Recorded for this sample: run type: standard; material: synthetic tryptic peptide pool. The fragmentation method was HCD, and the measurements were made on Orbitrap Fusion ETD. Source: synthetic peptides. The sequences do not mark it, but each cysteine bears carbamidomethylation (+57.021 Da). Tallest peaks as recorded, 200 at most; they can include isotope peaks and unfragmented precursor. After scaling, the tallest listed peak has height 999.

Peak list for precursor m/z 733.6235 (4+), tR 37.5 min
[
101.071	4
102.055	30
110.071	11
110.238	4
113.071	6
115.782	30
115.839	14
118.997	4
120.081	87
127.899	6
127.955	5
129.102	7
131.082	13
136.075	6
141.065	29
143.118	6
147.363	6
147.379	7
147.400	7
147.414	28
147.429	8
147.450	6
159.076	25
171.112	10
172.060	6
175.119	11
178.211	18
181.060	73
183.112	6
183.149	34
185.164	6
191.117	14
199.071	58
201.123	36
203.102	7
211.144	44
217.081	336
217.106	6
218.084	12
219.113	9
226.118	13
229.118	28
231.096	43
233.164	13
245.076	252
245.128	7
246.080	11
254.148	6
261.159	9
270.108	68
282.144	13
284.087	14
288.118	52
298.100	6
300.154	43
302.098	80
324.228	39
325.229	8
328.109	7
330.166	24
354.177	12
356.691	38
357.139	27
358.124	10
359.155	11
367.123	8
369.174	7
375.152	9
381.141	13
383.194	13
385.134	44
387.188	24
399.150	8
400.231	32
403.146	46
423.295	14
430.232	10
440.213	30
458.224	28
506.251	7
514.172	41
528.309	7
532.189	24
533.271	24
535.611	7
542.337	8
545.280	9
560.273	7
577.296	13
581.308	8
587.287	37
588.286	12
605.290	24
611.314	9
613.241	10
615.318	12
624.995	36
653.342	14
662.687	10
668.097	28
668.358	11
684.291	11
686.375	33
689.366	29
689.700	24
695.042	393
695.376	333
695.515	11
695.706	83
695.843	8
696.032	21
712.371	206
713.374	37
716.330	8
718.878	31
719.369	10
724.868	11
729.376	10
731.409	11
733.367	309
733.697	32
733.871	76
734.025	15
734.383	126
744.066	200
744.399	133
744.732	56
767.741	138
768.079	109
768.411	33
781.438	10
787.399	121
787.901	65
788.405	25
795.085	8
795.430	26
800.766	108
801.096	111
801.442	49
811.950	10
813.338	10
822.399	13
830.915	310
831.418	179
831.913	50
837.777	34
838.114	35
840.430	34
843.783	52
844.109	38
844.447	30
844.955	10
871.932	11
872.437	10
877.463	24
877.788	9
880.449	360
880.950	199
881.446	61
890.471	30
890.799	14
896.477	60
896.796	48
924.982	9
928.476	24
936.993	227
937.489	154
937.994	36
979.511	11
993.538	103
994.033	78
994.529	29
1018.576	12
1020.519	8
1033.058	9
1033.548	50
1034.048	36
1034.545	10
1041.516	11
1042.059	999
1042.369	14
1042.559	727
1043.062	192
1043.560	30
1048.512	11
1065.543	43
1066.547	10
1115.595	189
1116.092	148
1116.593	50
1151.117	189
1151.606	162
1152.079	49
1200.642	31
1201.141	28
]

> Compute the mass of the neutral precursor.
M = (m/z − 1.00728) × 4 = 2930.465 Da.

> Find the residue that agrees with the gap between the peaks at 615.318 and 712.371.
Gap 97.053: proline (P), residue mass 97.053.

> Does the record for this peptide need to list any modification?
Modifications to report: none.

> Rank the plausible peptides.
DEGTEVAFPLLVSHRSQPQQPSQPQR [99%]

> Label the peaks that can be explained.
y1 at 175.119, y3 at 400.231, y5 at 615.318, y6 at 712.371, y6++ at 356.691, y7 at 840.430, y9 at 1065.543, y9++ at 533.271, y12++ at 718.878, y13++ at 787.399, y14++ at 830.915, y15++ at 880.449, y16++ at 936.993, y16+++ at 624.995, y17++ at 993.538, y17+++ at 662.687, y18++ at 1042.059, y18+++ at 695.042, y19++ at 1115.595, y19+++ at 744.066, y20++ at 1151.117, y20+++ at 767.741, y21++ at 1200.642, y21+++ at 800.766, y22+++ at 843.783, y23+++ at 877.463, y24+++ at 896.477, b2 at 245.076, b3 at 302.098, b4 at 403.146, b5 at 532.189, y9-NH3 at 1048.512, y15-NH3++ at 871.932, y16-NH3++ at 928.476, y18-H2O++ at 1033.058, y18-NH3++ at 1033.548, b3-H2O at 284.087, b4-H2O at 385.134, b5-H2O at 514.172, b6-H2O at 613.241, b7-H2O at 684.291, a2 at 217.081, a4 at 375.152, GT-CO internal at 131.082, GT-H2O internal at 141.065, VA-CO internal at 143.118, GT internal at 159.076, VA internal at 171.112, PL-CO internal at 183.149, AF-CO internal at 191.117, EV-CO internal at 201.123, TE-CO internal at 203.102, PL internal at 211.144, AF internal at 219.113, QP internal at 226.118, EV internal at 229.118, TE internal at 231.096, FP internal at 245.128, EGT-H2O internal at 270.108, EVA-H2O internal at 282.144, EGT internal at 288.118, EVA internal at 300.154, PLL internal at 324.228, TEV internal at 330.166, QPQ internal at 354.177, GTEV internal at 387.188, PLLV internal at 423.295, imm Q at 101.071, imm E at 102.055, imm H at 110.071, imm F at 120.081, a2 13C at 218.084, b2 13C at 246.080, PLL internal 13C at 325.229, y18+++ 13C at 695.376, y18+++ 13C2 at 695.706, y18+++ 13C3 at 696.032, y6 13C at 713.374, y12++ 13C at 719.369, y19+++ 13C at 744.399, y19+++ 13C2 at 744.732, y20+++ 13C at 768.079, y20+++ 13C2 at 768.411, y13++ 13C at 787.901, y13++ 13C2 at 788.405, y21+++ 13C at 801.096, y21+++ 13C2 at 801.442, y14++ 13C at 831.418, y14++ 13C2 at 831.913, y22+++ 13C at 844.109, y22+++ 13C2 at 844.447, y15-NH3++ 13C at 872.437, y23+++ 13C at 877.788, y15++ 13C at 880.950, y15++ 13C2 at 881.446, y24+++ 13C at 896.796, y16++ 13C at 937.489, y16++ 13C2 at 937.994, y17++ 13C at 994.033, y17++ 13C2 at 994.529, y18-NH3++ 13C at 1034.048, y18-NH3++ 13C2 at 1034.545, y18++ 13C at 1042.559, y18++ 13C2 at 1043.062, y18++ 13C3 at 1043.560, y9 13C at 1066.547, y19++ 13C at 1116.092, y19++ 13C2 at 1116.593, y20++ 13C at 1151.606, y21++ 13C at 1201.141

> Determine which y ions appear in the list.
y1, y3, y5, y6, y7, y9, y12, y13, y14, y15, y16, y17, y18, y19, y20, y21, y22, y23 and y24.

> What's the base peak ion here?
m/z 1042.059 is identified as y18++, representing the last 18 residues (PLLVSHRSQPQQPSQPQR), charge 2+.